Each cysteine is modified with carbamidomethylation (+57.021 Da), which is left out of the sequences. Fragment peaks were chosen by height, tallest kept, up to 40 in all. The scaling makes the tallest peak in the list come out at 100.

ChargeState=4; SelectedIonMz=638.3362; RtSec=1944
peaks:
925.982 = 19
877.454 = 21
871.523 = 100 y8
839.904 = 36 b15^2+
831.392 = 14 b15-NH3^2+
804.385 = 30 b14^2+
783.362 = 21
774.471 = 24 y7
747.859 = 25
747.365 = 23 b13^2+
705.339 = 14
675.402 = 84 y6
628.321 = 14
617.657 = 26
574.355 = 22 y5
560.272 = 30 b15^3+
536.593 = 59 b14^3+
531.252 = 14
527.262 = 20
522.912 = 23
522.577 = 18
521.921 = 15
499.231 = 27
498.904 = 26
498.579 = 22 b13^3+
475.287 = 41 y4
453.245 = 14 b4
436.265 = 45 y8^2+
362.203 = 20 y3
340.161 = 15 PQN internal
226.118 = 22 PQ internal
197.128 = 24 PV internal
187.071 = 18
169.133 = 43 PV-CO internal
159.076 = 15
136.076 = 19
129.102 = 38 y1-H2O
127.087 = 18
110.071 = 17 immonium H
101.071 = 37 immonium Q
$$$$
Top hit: IPQNPSPHTHQQQNAPVTVIQSK at M+1
Confidence: fairly confident, 90%
Other possibilities: n/a
Modifications: none | Share of listed intensity explained: 68% | Source protein: AT-rich interactive domain-containing protein 2 (ARID2, Q68CP9) | Location: 684-706 | Precursor neutral mass: 2549.316 Da (M+1 peak) | Residues the ladder does not order: I1-N4, P5-Q13, Q21-K23

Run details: Sample species: Homo sapiens. Proteolysis was carried out with trypsin. Precursors were fragmented using HCD.